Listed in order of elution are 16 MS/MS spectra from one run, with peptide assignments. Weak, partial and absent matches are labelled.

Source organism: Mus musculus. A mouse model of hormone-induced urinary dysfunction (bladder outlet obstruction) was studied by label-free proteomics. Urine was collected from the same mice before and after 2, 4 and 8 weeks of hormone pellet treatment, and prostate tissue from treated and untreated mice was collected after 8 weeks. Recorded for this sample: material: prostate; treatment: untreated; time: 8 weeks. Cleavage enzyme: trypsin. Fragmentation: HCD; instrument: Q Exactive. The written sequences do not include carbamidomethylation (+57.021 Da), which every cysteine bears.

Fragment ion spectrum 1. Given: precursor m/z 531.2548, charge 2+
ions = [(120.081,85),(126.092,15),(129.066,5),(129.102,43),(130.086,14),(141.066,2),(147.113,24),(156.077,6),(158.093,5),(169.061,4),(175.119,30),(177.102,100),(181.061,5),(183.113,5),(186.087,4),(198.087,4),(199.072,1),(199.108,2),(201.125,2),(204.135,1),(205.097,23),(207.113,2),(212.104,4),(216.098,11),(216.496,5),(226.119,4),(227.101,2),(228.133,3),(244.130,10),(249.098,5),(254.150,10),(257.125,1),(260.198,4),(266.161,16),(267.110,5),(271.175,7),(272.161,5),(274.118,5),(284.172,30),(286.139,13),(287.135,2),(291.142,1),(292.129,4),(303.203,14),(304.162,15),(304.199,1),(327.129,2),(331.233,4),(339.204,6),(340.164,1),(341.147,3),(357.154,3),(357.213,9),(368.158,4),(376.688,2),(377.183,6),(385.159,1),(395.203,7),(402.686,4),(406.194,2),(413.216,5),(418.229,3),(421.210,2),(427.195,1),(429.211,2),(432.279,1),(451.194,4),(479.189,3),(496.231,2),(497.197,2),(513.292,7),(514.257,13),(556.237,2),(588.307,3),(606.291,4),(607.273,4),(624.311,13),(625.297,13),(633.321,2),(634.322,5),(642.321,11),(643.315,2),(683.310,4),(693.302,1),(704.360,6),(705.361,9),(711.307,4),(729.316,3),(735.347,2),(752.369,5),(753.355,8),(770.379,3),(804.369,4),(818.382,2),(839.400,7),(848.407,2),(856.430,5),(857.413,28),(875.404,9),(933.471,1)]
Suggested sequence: GFSQQTQ(+0.98)HK (prob. 99%)
Precursor mass error: +1.2 ppm
Peak annotations: 120.081 = Imm-F; 129.102 = y1-H2O; 130.086 = y1-NH3; 147.113 = y1; 177.102 = a2; 198.087 = internal SQ-H2O; 205.097 = b2; 216.098 = internal SQ; 257.125 = internal QQ; 266.161 = y2-H2O; 267.110 = internal Q(+0.98)H; 274.118 = b3-H2O; 284.172 = y2; 292.129 = b3; 368.158 = internal TQ(+0.98)H; 376.688 = y6-H2O++; 377.183 = y6-NH3++; 395.203 = y3-H2O; 413.216 = y3; 429.211 = y7++; 514.257 = y4; 624.311 = y5-H2O; 625.297 = y5-NH3; 642.321 = y5; 752.369 = y6-H2O; 753.355 = y6-NH3; 770.379 = y6; 839.400 = y7-H2O; 857.413 = y7

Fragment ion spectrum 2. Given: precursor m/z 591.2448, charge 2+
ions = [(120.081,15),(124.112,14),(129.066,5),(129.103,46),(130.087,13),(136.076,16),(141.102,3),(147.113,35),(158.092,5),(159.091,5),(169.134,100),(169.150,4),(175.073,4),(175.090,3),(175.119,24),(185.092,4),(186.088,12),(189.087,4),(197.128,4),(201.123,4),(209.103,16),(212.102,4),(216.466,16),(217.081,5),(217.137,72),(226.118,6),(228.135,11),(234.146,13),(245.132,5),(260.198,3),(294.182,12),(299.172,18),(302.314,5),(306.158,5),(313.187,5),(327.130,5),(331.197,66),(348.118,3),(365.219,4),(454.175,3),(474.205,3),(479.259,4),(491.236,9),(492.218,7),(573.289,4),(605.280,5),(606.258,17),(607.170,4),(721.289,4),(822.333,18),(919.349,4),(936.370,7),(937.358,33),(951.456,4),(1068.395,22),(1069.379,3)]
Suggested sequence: IMDTDN(+0.98)CPSK (prob. 99%)
Precursor mass error: +0.9 ppm; Organism: Mus musculus
Peak annotations: 129.103 = y1-H2O; 130.087 = y1-NH3; 147.113 = y1; 185.092 = internal PS; 189.087 = internal DT-CO; 217.081 = internal DT; 217.137 = a2; 234.146 = y2; 245.132 = b2; 313.187 = y3-H2O; 331.197 = y3; 474.205 = y4-NH3; 491.236 = y4; 606.258 = y5; 721.289 = y6; 822.333 = y7; 919.349 = y8-H2O; 937.358 = y8; 1068.395 = y9

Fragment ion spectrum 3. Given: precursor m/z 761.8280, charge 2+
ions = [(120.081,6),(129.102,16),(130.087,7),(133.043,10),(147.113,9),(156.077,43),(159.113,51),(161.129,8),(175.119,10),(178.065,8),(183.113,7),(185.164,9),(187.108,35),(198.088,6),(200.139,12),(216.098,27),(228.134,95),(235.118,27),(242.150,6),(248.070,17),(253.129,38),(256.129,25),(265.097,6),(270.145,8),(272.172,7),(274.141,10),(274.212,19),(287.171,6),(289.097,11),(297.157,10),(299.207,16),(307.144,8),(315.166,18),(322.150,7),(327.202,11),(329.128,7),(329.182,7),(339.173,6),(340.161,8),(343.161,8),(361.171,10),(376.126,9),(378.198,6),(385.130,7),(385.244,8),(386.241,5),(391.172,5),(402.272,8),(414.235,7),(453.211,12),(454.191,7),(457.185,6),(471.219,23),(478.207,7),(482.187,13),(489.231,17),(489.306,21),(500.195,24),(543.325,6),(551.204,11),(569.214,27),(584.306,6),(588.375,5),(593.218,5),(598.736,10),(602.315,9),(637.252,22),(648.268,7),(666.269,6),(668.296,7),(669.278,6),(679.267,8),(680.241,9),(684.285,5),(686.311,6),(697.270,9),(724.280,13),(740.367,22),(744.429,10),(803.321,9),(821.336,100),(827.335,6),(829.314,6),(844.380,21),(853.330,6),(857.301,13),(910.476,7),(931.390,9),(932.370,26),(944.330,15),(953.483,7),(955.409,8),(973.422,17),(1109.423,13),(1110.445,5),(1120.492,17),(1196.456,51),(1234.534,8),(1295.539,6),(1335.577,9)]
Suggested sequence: GGLVSCQPSHCSPH (prob. 99%)
Precursor mass error: -2.5 ppm; Organism: Mus musculus
Peak annotations: 133.043 = Imm-C(cam); 156.077 = y1; 200.139 = a3; 228.134 = b3; 235.118 = y2-H2O; 253.129 = y2; 299.207 = a4; 322.150 = y3-H2O; 327.202 = b4; 340.161 = y3; 376.126 = internal SCQ; 385.130 = internal SHC; 386.241 = a5; 414.235 = b5; 500.195 = y4; 569.214 = internal PSHCS; 598.736 = y10++; 637.252 = y5; 648.268 = y11++; 666.269 = internal PSHCSP; 724.280 = y6; 803.321 = y7-H2O; 821.336 = y7; 931.390 = y8-H2O; 932.370 = y8-NH3; 1109.423 = y9; 1196.456 = y10

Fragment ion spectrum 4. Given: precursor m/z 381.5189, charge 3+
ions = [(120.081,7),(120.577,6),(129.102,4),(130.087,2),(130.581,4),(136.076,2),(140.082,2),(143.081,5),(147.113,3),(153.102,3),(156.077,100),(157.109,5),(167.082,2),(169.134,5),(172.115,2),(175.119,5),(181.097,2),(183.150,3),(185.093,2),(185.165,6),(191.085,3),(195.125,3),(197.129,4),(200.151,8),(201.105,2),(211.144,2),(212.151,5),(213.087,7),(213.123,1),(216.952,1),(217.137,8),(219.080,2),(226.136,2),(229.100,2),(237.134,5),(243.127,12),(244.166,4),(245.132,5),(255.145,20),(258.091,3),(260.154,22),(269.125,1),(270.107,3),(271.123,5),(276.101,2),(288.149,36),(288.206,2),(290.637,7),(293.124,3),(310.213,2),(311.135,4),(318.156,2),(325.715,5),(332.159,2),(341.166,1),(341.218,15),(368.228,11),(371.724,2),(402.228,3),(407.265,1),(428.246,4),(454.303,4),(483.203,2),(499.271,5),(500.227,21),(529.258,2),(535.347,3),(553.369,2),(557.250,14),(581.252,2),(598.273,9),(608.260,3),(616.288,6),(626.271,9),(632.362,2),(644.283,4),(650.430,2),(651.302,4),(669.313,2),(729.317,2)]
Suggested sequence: RMPDGSMLVH (prob. 99%)
Precursor mass error: -2.1 ppm
Peak annotations: 156.077 = y1; 185.093 = internal PD-CO; 191.085 = internal SM-CO; 201.105 = internal MP-CO; 213.087 = internal PD; 217.137 = internal ML-CO; 219.080 = internal SM; 229.100 = internal MP; 237.134 = y2-H2O; 245.132 = internal ML; 255.145 = y2; 258.091 = internal GSM-H2O; 260.154 = a2; 270.107 = internal PDG; 271.123 = b2-NH3; 276.101 = internal GSM; 288.149 = b2; 368.228 = y3; 483.203 = b4-NH3; 499.271 = y4; 500.227 = b4; 529.258 = a5; 557.250 = b5; 616.288 = a6; 626.271 = b6-H2O; 644.283 = b6

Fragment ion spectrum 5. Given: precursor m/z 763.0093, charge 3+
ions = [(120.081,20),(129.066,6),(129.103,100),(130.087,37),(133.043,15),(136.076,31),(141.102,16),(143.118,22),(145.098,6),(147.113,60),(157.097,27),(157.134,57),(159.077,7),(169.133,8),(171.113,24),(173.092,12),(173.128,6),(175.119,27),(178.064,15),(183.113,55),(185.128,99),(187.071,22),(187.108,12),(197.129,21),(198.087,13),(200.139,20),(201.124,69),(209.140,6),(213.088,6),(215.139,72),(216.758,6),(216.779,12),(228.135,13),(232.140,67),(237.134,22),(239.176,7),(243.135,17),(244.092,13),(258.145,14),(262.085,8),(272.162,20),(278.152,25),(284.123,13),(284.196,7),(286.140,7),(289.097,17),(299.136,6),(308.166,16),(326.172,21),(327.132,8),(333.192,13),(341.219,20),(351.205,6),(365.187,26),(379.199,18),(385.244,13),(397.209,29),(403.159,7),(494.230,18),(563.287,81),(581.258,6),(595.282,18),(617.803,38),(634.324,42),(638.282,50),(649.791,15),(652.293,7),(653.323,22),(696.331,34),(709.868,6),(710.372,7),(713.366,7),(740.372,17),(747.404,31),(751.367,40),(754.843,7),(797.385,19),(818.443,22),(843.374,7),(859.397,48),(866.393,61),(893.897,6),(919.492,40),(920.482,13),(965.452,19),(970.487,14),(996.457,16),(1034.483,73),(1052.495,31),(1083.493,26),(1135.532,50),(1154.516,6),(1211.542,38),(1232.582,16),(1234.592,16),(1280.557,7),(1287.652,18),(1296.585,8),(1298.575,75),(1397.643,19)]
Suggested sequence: VGEGSATCQVSGASHYTTFDGR (prob. 99%)
Precursor mass error: +3.9 ppm; Organism: Mus musculus
Peak annotations: 120.081 = Imm-F; 129.103 = a2; 133.043 = Imm-C(cam); 136.076 = Imm-Y; 157.097 = b2; 175.119 = y1; 232.140 = y2; 244.092 = internal GEG; 258.145 = a3; 286.140 = b3; 494.230 = y4; 595.282 = y5; 649.791 = y12++; 696.331 = y6; 754.843 = y14-NH3++; 843.374 = y15++; 859.397 = y7; 893.897 = y16++; 996.457 = y8; 1083.493 = y9; 1154.516 = y10; 1211.542 = y11; 1280.557 = y12-H2O; 1298.575 = y12; 1397.643 = y13

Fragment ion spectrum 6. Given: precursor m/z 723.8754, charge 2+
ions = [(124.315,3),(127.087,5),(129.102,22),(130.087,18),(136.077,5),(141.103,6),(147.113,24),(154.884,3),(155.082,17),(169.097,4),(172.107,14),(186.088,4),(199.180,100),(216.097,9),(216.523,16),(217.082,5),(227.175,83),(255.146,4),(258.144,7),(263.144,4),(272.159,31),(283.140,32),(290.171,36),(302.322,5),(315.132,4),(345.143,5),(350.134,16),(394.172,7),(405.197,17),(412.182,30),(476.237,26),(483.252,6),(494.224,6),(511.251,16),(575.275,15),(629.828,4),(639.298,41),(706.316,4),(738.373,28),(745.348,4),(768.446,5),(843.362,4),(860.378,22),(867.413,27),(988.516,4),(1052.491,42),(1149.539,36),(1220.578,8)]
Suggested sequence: LLAPGQEVYADE(+14.02)K (prob. 90%)
Precursor mass error: -2.7 ppm; Organism: Mus musculus
Peak annotations: 127.087 = internal PG-CO; 129.102 = y1-H2O; 130.087 = y1-NH3; 136.077 = Imm-Y; 141.103 = internal AP-CO; 147.113 = y1; 155.082 = internal PG; 169.097 = internal AP; 186.088 = internal GQ; 199.180 = a2; 227.175 = b2; 272.159 = y2-H2O; 283.140 = internal PGQ; 290.171 = y2; 315.132 = internal GQE; 350.134 = internal YAD; 405.197 = y3; 412.182 = internal PGQE; 476.237 = y4; 511.251 = internal PGQEV; 575.275 = y10++; 639.298 = y5; 738.373 = y6; 867.413 = y7; 1052.491 = y9; 1149.539 = y10; 1220.578 = y11

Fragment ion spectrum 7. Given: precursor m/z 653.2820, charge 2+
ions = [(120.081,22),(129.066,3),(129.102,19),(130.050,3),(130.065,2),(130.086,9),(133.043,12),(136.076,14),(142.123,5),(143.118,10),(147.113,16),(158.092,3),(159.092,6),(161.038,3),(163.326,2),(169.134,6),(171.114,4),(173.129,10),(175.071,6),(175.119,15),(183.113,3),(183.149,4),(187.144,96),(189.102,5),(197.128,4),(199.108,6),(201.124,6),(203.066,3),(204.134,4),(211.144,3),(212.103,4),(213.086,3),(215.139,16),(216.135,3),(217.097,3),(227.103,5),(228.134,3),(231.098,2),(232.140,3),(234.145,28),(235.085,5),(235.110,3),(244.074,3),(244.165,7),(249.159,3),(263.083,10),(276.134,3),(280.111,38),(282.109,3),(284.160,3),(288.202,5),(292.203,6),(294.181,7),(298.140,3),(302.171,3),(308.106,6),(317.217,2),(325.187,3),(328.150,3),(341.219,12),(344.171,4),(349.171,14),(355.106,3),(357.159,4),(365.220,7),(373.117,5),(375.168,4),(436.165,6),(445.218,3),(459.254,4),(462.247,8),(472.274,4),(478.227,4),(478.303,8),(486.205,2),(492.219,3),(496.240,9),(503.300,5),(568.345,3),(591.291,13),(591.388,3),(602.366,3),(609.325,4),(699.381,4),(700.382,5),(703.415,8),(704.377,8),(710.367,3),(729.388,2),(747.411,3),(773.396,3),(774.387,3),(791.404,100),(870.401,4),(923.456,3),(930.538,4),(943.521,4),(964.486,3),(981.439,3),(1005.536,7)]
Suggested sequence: CFQCTLFN(+0.98)SK (prob. 99%)
Precursor mass error: -2.7 ppm; Organism: Mus musculus
Peak annotations: 120.081 = Imm-F; 129.102 = y1-H2O; 130.086 = y1-NH3; 133.043 = a1; 147.113 = y1; 216.135 = y2-H2O; 234.145 = y2; 280.111 = a2; 308.106 = b2; 349.171 = y3; 357.159 = internal CTL-H2O; 375.168 = internal CTL; 436.165 = b3; 478.227 = y4-H2O; 496.240 = y4; 609.325 = y5; 710.367 = y6; 870.401 = y7; 981.439 = y8-NH3

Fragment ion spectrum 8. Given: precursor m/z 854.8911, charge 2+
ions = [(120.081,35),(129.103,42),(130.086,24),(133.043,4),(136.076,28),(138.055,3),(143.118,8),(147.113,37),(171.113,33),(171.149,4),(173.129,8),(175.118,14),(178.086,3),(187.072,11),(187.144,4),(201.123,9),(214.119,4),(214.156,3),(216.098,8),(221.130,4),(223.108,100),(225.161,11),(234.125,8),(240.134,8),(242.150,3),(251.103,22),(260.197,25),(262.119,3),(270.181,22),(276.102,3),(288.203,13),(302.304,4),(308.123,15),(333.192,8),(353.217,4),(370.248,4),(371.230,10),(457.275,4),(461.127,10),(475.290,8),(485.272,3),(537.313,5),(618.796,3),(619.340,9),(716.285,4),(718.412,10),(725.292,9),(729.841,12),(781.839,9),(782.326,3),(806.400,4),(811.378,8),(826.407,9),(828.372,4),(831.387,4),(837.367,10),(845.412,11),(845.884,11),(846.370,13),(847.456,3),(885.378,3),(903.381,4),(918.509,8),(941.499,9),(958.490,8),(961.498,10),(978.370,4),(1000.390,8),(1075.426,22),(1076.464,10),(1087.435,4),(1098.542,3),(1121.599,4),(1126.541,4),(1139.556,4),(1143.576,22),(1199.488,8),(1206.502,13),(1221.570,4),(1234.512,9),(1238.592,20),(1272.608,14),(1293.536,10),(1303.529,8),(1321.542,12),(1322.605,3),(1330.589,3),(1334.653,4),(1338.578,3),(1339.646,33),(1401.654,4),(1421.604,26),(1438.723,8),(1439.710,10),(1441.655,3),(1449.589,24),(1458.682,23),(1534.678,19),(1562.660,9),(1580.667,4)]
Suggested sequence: unidentified

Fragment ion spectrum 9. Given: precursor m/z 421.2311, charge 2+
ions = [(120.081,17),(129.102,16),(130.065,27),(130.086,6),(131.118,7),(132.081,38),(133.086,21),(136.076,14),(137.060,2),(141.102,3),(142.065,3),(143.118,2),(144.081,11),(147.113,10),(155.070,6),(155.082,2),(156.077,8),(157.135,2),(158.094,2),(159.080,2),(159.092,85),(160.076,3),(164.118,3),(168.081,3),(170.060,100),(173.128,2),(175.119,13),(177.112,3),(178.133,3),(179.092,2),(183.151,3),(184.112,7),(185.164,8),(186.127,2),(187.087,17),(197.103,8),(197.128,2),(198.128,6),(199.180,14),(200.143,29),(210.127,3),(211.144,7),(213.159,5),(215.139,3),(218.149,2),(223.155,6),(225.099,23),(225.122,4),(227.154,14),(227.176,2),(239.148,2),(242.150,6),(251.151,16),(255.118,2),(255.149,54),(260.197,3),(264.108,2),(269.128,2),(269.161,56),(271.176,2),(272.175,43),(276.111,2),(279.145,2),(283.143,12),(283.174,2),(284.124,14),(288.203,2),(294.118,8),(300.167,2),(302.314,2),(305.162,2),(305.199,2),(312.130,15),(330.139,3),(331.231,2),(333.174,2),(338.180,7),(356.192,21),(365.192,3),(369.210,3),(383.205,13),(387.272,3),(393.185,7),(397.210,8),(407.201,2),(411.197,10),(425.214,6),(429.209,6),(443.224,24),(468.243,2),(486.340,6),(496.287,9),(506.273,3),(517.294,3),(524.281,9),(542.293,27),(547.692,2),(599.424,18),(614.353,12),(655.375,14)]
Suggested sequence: WLVSSHL (prob. 99%)
Precursor mass error: -2.1 ppm; Organism: Mus musculus
Peak annotations: 159.092 = Imm-W; 251.151 = y2-H2O; 269.161 = y2; 272.175 = a2; 294.118 = internal SSH-H2O; 300.167 = b2; 312.130 = internal SSH; 338.180 = y3-H2O; 356.192 = y3; 411.197 = internal VSSH; 425.214 = y4-H2O; 443.224 = y4; 524.281 = y5-H2O; 542.293 = y5; 655.375 = y6

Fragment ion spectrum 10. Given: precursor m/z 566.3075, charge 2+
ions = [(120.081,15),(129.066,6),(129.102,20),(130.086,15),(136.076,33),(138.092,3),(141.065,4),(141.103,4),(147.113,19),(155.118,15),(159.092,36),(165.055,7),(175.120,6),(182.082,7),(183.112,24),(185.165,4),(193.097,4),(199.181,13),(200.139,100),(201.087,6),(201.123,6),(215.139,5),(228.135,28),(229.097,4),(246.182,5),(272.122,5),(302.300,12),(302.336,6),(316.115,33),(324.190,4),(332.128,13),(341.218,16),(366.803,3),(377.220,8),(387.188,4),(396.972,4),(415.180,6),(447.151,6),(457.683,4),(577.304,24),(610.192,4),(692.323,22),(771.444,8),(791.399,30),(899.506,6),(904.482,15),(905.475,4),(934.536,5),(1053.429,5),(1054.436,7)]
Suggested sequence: NLLVDGE(+14.02)MVK (prob. 85%)
Precursor mass error: -0.1 ppm; Organism: Mus musculus
Peak annotations: 129.102 = y1-H2O; 130.086 = y1-NH3; 147.113 = y1; 200.139 = a2; 201.087 = internal GE(+14.02); 228.135 = b2; 246.182 = y2; 272.122 = internal VDG; 316.115 = internal DGE(+14.02); 324.190 = b3-NH3; 332.128 = internal GE(+14.02)M; 341.218 = b3; 377.220 = y3; 415.180 = internal VDGE(+14.02); 577.304 = y5; 692.323 = y6; 791.399 = y7; 904.482 = y8

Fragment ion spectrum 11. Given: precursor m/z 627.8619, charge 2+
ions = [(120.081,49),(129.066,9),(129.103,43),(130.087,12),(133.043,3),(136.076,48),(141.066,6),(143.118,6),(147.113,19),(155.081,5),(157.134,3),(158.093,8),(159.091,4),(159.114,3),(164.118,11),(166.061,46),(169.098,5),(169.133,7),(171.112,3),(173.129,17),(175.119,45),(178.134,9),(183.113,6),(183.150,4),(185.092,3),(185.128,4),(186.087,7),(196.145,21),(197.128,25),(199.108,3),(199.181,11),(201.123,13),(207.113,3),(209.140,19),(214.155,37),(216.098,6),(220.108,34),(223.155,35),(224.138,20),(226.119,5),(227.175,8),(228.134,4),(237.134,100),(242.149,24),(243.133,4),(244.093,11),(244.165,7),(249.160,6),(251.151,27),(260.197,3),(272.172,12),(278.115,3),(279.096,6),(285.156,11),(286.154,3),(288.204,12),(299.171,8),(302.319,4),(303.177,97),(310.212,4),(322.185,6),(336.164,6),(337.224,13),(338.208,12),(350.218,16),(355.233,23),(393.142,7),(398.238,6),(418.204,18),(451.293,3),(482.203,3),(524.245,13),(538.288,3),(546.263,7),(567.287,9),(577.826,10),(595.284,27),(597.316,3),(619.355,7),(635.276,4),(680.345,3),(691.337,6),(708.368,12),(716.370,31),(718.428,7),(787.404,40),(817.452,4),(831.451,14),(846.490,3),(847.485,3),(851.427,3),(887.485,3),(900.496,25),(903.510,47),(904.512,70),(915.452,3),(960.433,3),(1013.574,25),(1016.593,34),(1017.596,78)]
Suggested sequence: QLLLAGLQN(+0.98)AGR (prob. 99%)
Precursor mass error: +0.0 ppm
Peak annotations: 158.093 = y1-NH3; 175.119 = y1; 214.155 = a2; 224.138 = b2-H2O; 242.149 = b2; 244.093 = internal N(+0.98)AG; 286.154 = y3-NH3; 299.171 = internal GLQ; 303.177 = y3; 337.224 = b3-H2O; 338.208 = b3-NH3; 355.233 = b3; 418.204 = y4; 451.293 = b4-NH3; 546.263 = y5; 619.355 = precursor-NH3++; 716.370 = y7; 787.404 = y8; 900.496 = y9; 1013.574 = y10

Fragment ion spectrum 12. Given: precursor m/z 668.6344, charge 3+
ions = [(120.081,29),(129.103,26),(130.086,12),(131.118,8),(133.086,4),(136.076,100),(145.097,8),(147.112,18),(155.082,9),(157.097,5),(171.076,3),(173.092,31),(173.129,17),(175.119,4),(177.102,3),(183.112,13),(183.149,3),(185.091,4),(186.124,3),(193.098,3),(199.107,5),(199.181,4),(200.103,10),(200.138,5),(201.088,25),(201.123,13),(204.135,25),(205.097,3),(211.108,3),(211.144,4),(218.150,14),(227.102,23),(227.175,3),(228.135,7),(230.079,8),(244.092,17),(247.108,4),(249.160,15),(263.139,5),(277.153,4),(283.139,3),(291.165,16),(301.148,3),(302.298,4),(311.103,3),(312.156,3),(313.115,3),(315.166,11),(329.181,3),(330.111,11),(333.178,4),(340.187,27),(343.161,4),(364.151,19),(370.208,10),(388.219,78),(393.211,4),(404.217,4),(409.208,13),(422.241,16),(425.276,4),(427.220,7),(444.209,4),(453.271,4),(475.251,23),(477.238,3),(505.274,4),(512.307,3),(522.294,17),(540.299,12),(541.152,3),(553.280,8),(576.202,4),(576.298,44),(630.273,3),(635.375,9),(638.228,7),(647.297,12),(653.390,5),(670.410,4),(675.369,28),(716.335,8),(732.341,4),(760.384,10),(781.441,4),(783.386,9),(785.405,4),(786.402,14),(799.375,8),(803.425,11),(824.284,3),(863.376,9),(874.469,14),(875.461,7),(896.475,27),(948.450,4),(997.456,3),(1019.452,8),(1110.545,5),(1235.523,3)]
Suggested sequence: AEYILNDTGYM(+15.99)YMGFAK with an M+1 precursor (prob. 90%); else AEYILN(+0.98)DTGYM(+15.99)YMGFAK (prob. 10%)
Organism: Mus musculus
Peak annotations for the leading candidate: 120.081 = Imm-F; 129.103 = y1-H2O; 130.086 = y1-NH3; 136.076 = Imm-Y; 147.112 = y1; 173.092 = a2; 183.112 = y3++; 200.138 = y2-H2O; 201.088 = b2; 201.123 = y2-NH3; 218.150 = y2; 343.161 = internal LND; 364.151 = b3; 422.241 = y4; 444.209 = internal LNDT; 477.238 = b4; 553.280 = y5; 716.335 = y6; 799.375 = y7-CH4SO; 863.376 = y7

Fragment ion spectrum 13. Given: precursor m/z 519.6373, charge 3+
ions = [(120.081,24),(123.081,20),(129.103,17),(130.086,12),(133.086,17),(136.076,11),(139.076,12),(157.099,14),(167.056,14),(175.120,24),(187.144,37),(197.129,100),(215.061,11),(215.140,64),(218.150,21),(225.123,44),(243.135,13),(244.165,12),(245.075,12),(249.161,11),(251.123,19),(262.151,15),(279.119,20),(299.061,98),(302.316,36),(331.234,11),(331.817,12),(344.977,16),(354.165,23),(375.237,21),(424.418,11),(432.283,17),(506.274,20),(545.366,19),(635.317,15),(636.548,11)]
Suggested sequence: ELELQPSTLLTLAK with an M+1 precursor (prob. 90%)
Organism: Mus musculus
Peak annotations: 129.103 = y1-H2O; 130.086 = y1-NH3; 215.140 = a2; 218.150 = y2; 225.123 = b2-H2O; 243.135 = b2; 331.234 = y3; 354.165 = b3-H2O; 432.283 = y4; 545.366 = y5

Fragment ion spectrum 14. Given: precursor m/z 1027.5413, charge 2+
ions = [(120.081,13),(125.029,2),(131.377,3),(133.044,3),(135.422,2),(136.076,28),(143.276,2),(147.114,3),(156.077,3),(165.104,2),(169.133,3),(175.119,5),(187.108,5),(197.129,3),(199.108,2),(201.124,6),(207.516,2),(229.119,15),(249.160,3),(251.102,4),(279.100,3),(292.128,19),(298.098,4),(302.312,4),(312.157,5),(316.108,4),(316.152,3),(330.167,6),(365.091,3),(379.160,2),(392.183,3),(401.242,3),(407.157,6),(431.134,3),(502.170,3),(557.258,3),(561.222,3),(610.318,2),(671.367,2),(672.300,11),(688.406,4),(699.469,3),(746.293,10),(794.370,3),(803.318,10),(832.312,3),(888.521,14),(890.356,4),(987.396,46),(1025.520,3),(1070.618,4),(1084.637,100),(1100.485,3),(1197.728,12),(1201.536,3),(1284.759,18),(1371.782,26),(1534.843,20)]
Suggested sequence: IDYQYSSLPVSLSE(+14.02)GLLR (prob. 85%)
Precursor mass error: -2.5 ppm; Organism: Mus musculus
Peak annotations: 136.076 = Imm-Y; 169.133 = internal PV-CO; 175.119 = y1; 187.108 = internal VS; 197.129 = internal PV; 201.124 = a2; 229.119 = b2; 251.102 = internal YS; 279.100 = internal DY; 292.128 = internal YQ; 379.160 = internal QYS; 392.183 = b3; 407.157 = internal DYQ; 671.367 = y6-NH3; 688.406 = y6; 888.521 = y8; 1084.637 = y10; 1197.728 = y11; 1284.759 = y12; 1371.782 = y13; 1534.843 = y14

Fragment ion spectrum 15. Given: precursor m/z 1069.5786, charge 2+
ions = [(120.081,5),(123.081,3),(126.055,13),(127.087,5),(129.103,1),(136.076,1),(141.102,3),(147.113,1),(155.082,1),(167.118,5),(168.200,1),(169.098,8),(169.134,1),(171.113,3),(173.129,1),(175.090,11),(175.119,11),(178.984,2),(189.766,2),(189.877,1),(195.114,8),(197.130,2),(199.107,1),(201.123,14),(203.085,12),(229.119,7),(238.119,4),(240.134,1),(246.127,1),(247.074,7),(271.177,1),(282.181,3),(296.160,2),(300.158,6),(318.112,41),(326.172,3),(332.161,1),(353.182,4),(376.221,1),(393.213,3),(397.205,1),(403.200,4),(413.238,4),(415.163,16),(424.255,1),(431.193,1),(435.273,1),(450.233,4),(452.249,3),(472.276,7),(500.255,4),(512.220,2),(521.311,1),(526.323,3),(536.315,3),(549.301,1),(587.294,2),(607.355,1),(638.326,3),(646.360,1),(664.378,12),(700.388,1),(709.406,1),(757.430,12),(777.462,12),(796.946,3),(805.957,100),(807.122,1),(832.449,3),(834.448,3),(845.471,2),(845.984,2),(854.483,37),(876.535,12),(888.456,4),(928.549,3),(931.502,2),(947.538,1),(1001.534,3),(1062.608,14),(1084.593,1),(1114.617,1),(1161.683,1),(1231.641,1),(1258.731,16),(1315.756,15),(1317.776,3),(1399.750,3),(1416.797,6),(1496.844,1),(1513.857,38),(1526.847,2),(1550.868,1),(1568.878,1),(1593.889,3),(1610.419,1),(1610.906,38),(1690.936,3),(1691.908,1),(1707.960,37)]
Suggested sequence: AMDIPPPTGPVWVLGATFIR (prob. 99%)
Precursor mass error: +1.5 ppm
Peak annotations: 120.081 = Imm-F; 127.087 = internal GP-CO; 155.082 = internal GP; 167.118 = internal PP-CO; 169.134 = internal PV-CO; 171.113 = internal LG; 175.090 = a2; 175.119 = y1; 195.114 = internal PP; 197.130 = internal PV; 199.107 = internal PT; 201.123 = internal DI-CO; 203.085 = b2; 229.119 = internal DI; 247.074 = internal MD; 271.177 = y2-NH3; 296.160 = internal PPT; 318.112 = b3; 326.172 = internal DIP; 353.182 = internal PPTG; 393.213 = internal PPPT; 403.200 = a4; 431.193 = b4; 435.273 = y3; 450.233 = internal PPPTG; 452.249 = internal PTGPV; 536.315 = y4; 549.301 = internal PPTGPV; 607.355 = y5; 638.326 = internal PTGPVW; 646.360 = y6-H2O; 664.378 = y6; 700.388 = y13-NH3++; 757.430 = y14++; 777.462 = y7; 796.946 = y15-H2O++; 805.957 = y15++; 845.471 = y16-H2O++; 854.483 = y16++; 876.535 = y8; 1062.608 = y9; 1161.683 = y10; 1258.731 = y11; 1315.756 = y12; 1416.797 = y13; 1513.857 = y14; 1593.889 = y15-NH3; 1610.906 = y15; 1690.936 = y16-NH3; 1707.960 = y16

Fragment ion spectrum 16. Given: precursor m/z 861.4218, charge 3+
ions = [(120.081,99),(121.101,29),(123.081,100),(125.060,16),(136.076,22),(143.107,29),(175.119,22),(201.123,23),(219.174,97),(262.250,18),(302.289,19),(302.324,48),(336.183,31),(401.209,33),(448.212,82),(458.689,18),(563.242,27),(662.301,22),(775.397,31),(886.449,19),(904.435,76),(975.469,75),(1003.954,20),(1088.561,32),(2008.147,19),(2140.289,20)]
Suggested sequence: LGM(+15.99)VDDEMVIGGFIIAEIVDSGER with an M+1 precursor (prob. 45%); else LGMVDDEM(+15.99)VIGGFIIAEIVDSGER with an M+1 precursor (prob. 45%)
Organism: Mus musculus
Peak annotations for the leading candidate: 120.081 = Imm-F; 175.119 = y1; 448.212 = y4; 563.242 = y5; 662.301 = y6; 775.397 = y7; 904.435 = y8; 975.469 = y9; 1088.561 = y10